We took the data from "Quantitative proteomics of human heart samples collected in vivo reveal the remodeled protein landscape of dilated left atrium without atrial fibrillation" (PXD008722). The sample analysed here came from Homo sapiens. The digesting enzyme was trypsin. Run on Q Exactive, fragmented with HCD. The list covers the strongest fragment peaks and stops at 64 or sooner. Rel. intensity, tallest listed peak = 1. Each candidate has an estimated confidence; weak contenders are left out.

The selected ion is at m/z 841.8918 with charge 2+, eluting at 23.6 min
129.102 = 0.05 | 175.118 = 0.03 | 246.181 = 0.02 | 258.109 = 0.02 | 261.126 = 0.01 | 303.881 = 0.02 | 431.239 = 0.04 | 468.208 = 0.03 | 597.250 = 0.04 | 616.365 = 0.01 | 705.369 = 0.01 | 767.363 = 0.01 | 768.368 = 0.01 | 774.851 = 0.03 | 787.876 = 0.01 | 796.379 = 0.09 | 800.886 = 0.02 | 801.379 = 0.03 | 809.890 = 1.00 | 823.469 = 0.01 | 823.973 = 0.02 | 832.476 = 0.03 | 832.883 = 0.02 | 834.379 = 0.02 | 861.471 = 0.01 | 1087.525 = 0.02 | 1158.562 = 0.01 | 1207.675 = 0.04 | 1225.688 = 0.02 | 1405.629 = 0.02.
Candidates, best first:
* M[+15.9949]LSC[+57.0215]AGADRLQTGMR [90%]
Elemental formula: C65H115N23O23S3 | Precursor error: -0.5 ppm | Matched intensity: 69% | Bonds covered: 5 of 14 | Precursor neutral mass: 1681.769 Da | Order not fixed by the main ion series: S3-D8, L10-M14
Identified fragments: 175.12 [y1]; 261.13 [b2]; 431.24 [y7(2+)]; 705.37 [y6]; 768.37 [y14(2+)]; 809.89 [prec-CH4SO(2+)]; 832.88 [prec-H2O(2+)]; 861.47 [y7]; 1087.53 [y10-NH3]; 1158.56 [y11-NH3]; 1405.63 [y13-NH3]